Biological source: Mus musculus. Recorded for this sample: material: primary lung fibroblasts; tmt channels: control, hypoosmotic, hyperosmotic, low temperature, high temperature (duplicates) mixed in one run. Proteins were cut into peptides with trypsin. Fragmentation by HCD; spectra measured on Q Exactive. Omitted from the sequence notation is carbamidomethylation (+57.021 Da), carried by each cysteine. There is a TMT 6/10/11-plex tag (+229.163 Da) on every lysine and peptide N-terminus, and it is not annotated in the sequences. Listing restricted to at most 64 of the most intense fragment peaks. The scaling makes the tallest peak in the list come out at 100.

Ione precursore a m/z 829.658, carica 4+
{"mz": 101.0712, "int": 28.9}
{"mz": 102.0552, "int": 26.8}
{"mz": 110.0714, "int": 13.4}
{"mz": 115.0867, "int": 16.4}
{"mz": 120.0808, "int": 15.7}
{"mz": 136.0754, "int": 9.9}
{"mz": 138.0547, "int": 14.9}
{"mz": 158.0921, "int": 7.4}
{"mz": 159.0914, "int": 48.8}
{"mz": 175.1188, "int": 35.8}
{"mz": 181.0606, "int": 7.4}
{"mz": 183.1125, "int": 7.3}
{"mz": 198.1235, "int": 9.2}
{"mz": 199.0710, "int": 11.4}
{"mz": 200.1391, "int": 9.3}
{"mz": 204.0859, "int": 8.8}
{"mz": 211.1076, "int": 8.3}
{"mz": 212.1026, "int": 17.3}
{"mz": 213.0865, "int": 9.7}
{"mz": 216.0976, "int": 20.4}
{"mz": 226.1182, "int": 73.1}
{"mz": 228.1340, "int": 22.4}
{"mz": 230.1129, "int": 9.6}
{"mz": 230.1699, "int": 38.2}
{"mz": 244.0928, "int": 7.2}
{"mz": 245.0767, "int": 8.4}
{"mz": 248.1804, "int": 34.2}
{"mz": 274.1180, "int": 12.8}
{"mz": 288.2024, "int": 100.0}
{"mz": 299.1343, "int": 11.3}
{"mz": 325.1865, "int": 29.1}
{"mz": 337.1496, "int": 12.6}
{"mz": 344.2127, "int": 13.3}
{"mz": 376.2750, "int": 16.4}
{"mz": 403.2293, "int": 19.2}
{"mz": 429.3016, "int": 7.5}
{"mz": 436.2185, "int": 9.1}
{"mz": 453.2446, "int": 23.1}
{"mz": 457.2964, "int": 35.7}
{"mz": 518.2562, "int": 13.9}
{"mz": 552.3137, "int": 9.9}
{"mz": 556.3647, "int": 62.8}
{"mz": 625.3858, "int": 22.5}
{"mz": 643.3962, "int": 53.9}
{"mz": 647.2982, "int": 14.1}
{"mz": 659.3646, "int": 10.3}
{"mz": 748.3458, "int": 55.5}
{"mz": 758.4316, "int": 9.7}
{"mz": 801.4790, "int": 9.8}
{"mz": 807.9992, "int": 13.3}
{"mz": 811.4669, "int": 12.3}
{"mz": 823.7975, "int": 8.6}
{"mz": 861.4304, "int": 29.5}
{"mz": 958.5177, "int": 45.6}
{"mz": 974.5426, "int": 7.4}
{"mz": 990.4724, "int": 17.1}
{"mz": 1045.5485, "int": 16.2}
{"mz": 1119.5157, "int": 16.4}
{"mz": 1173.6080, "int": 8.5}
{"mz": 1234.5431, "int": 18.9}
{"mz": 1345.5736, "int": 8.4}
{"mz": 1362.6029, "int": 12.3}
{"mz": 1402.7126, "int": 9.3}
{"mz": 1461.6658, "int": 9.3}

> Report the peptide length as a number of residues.
Peptide length = 26 residues.

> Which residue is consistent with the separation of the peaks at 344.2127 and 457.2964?
A residue mass of 113.0841, that of leucine or isoleucine (L/I), matches the observed gap of 113.0837.

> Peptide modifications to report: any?
No, there is none to report.

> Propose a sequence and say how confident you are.
NLVSWESQTQPQVQVQDEEITEDDLR - secure

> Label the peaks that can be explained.
175.1188 (y1), 288.2024 (y2), 403.2293 (y3), 518.2562 (y4), 647.2982 (y5), 748.3458 (y6), 861.4304 (y7), 990.4724 (y8), 1119.5157 (y9), 1234.5431 (y10), 1362.6029 (y11), 1461.6658 (y12), 344.2127 (b1), 457.2964 (b2), 556.3647 (b3), 643.3962 (b4), 958.5177 (b6), 1045.5485 (b7), 1173.6080 (b8), 1402.7126 (b10), 158.0921 (y1-NH3), 1345.5736 (y11-NH3), 625.3858 (b4-H2O), 811.4669 (b5-H2O), 429.3016 (a2), 198.1235 (int(QP-CO)), 200.1391 (int(QV-CO)), 212.1026 (int(QT-H2O)), 216.0976 (int(SQ)), 226.1182 (int(QP)), 228.1340 (int(QV)), 230.1129 (int(QT)), 244.0928 (int(QD)), 245.0767 (int(DE)), 274.1180 (int(SW)), 325.1865 (int(PQV)), 453.2446 (int(QPQV)), 552.3137 (int(PQVQV)), 101.0712 (immonium Q), 102.0552 (immonium E), 159.0914 (immonium W), 230.1699 (cleaved tag)